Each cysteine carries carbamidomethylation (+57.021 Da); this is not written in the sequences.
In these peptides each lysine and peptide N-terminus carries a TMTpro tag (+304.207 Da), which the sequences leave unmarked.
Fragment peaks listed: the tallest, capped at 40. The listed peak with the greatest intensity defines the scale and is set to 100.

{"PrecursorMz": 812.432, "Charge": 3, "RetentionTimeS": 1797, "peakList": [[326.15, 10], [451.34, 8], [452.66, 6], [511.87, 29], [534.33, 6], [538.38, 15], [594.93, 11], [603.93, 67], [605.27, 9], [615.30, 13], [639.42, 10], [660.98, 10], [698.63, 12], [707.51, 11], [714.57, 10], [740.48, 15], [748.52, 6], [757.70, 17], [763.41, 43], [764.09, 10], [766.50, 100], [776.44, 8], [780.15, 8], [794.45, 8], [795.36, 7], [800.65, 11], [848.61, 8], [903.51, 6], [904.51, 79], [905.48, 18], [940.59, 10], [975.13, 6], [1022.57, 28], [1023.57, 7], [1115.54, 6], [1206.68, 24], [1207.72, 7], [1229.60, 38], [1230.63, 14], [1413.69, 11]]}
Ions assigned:
m/z 451.34: y1
m/z 538.38: y2
m/z 639.42: y3
m/z 740.48: y4
m/z 1022.57: y8
m/z 511.87: y8²⁺
m/z 1206.68: y10
m/z 603.93: y10²⁺
m/z 660.98: y11²⁺
m/z 766.50: y14²⁺
m/z 534.33: b3
m/z 605.27: b4
m/z 776.44: b6
m/z 904.51: b7
m/z 452.66: b7²⁺
m/z 1115.54: b10
m/z 1229.60: b11
m/z 615.30: b11²⁺
m/z 1413.69: b13
m/z 707.51: b13²⁺
m/z 848.61: b17²⁺
m/z 794.45: y5-NH3
m/z 594.93: y10-H2O²⁺
m/z 698.63: b13-H2O²⁺
m/z 940.59: b19-H2O²⁺
m/z 748.52: a6
m/z 905.48: b7 isotope
m/z 1023.57: y8 isotope
m/z 1207.72: y10 isotope
m/z 1230.63: b11 isotope
Call: SAAAGNQPGGNPSPGGATTSK (confidence 0.99)
Modified residues: only the fixed ones; Chemical formula: C89[13C]14H169N27[15N]4O36; Matched intensity: 82%; Bonds covered: 11 of 20; Source protein: Rod cGMP-specific 3',5'-cyclic phosphodiesterase subunit alpha (PDE6A, P16499); Observed mass: 2434.274 Da; Residues the ladder does not order: S1-A3, G5-N6, P8-G10, P12-S13, P14-A17

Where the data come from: Organism: Homo sapiens. Conditions of this sample: material: retina (macular punch inferior to fovea); mixed in multiplex: post-mortem interval 12 h and 18 h, 7 donors; fraction: high pH fraction 21% acetonitrile. The proteins underwent trypsin digestion. Acquired on Orbitrap Eclipse with CID. Fragments were measured at unit resolution, so match them within 0.5 m/z.